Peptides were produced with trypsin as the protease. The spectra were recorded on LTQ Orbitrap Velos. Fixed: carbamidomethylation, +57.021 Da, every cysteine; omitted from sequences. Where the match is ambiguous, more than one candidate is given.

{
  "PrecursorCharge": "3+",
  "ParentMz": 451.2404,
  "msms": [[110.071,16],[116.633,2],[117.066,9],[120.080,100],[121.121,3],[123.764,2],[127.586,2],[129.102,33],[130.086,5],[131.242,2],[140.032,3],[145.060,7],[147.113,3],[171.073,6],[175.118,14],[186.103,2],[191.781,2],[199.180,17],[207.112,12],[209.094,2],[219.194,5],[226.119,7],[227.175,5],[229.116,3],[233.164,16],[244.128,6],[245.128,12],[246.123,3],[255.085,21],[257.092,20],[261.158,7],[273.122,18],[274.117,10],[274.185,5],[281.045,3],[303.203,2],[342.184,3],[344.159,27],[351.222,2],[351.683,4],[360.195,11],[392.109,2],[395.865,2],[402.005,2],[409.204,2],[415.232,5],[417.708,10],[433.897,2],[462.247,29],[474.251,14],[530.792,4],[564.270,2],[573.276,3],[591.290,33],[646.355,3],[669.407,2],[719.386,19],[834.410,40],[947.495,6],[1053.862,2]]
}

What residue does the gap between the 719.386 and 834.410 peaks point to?
The spacing of 115.024 matches aspartate (D), whose residue mass is 115.027.

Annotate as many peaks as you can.
y1 = 175.118 | y2 = 274.185 | y4 = 462.247 | y5 = 591.290 | y6 = 719.386 | y6^2 = 360.195 | y7 = 834.410 | y7^2 = 417.708 | y9^2 = 530.792 | b2 = 145.060 | y5-18 = 573.276 | y6-17^2 = 351.683 | b3-18 = 274.117 | a2 = 117.066 | internal LI-28 = 199.180 | internal LI = 227.175 | internal ID = 229.116 | internal FL-28 = 233.164 | internal DK = 244.128 | internal FL = 261.158 | imm F = 120.080

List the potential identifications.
{"GSFLIDKEGMVR": "99%"}

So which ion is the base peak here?
m/z 120.080: imm F, the immonium ion of phenylalanine.

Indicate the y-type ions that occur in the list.
y1, y2, y4, y5, y6, y7 and y9.